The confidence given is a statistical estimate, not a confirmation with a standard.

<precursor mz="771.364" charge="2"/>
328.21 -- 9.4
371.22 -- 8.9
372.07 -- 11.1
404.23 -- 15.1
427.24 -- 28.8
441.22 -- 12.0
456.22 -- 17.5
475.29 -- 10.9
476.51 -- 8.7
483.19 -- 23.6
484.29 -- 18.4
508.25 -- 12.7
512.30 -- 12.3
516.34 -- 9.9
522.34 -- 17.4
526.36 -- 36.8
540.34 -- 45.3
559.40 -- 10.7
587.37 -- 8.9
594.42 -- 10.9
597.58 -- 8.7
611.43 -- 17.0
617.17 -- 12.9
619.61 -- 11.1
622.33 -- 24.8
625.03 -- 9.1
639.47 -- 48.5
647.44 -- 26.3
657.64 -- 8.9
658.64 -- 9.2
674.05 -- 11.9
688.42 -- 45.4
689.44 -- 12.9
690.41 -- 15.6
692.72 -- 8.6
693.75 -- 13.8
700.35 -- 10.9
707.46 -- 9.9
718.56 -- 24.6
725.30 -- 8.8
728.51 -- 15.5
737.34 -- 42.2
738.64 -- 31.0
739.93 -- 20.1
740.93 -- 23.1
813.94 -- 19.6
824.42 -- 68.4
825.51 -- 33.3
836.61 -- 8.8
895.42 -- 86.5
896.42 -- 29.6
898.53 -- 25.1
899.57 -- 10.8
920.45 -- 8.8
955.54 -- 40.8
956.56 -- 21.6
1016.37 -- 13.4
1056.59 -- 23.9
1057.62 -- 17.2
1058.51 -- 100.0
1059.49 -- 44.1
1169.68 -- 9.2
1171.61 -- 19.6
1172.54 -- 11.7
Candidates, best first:
1. AGLEIYASDFANDR: 0.99
Modified residues: none
Molecular formula: C67H100N18O24
Calculated mass: 1540.7158 Da
Share of listed intensity explained: 43%
Backbone bonds with an ion: 9 of 13
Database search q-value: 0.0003
Neutral mass: 1540.713 Da
Order not shown by the fragments: A1-G2, L3-E4, N12-R14
Ion assignments: 371.22 = b4, 404.23 = y3, 475.29 = y4, 484.29 = b5, 622.33 = y5, 647.44 = b6, 700.35 = b7-18, 707.46 = y12^2, 718.56 = b7, 737.34 = y6, 824.42 = y7, 825.51 = y7 M+1, 895.42 = y8, 896.42 = y8 M+1, 920.45 = b9, 1058.51 = y9, 1059.49 = y9 M+1, 1171.61 = y10, 1172.54 = y10 M+1

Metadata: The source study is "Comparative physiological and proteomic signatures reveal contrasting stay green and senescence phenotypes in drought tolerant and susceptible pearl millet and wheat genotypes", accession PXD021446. The study covers Triticum aestivum and [Pennisetum] glaucum subsp. monodii. SDS/phenol protein extraction, SDS-PAGE pre-fractionation, in-gel trypsin digestion; 1 µg peptides on EASY-Spray C18 50 cm column, 90 min gradient, nESI-MS/MS on LTQ Orbitrap Elite, top-20 CID data-dependent acquisition; NSAF label-free quantification. Recorded for this sample: extract: total protein, SDS-PAGE pre-fractionated, in-gel tryptic digest. The digestion used trypsin. Spectra were acquired by CID fragmentation; the instrument was LTQ Orbitrap Elite. Fragment masses are of low resolution, good to about 0.5 m/z.